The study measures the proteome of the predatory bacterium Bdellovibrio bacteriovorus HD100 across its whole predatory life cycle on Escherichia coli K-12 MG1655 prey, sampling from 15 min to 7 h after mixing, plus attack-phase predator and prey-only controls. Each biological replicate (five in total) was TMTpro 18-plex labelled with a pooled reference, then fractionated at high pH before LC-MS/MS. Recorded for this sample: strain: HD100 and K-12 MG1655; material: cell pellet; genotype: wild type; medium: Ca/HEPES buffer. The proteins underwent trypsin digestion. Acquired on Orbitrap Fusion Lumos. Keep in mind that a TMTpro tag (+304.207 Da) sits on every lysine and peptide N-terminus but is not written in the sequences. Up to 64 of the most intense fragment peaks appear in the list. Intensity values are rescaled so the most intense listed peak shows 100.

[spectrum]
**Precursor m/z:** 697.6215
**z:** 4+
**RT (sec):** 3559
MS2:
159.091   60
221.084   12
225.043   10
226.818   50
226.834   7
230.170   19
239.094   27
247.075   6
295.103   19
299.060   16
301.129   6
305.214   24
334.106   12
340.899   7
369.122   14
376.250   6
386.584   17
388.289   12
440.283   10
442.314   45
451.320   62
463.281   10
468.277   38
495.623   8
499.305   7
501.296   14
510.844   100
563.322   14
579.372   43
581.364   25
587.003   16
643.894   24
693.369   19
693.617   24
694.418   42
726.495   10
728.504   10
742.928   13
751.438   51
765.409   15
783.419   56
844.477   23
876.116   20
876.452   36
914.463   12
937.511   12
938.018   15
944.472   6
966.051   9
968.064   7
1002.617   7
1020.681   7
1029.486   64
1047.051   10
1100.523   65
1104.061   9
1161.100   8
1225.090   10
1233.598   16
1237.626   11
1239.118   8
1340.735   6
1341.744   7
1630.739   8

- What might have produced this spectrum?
  YLDSMDAWNTEHHKK
P(correct): 0.99

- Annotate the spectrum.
  510.84 y3++; 1100.52 b7; 1029.49 b6; 451.32 y1; 159.09 immonium W; 783.42 b4; 751.44 y7++; 442.31 y2++; 579.37 y4++; 694.42 y6++; 468.28 b1; 581.36 b2; 643.89 y5++; 693.62 precursor-NH3++++ 13C; 305.21 intact tag; 844.48 y8++; 693.37 precursor-NH3++++; 386.58 y4+++; 587.00 y9+++; 938.02 y10++ 13C; 765.41 b4-H2O; 501.30 y7+++; 563.32 y8+++; 742.93 y7-NH3++; 334.11 internal-DSM; 914.46 b5; 937.51 y10++; 440.28 a1; 463.28 y6+++; 1104.06 y13++; 1630.74 b11; 340.90 y3+++; 1020.68 y3; 301.13 internal-WN; 247.08 internal-MD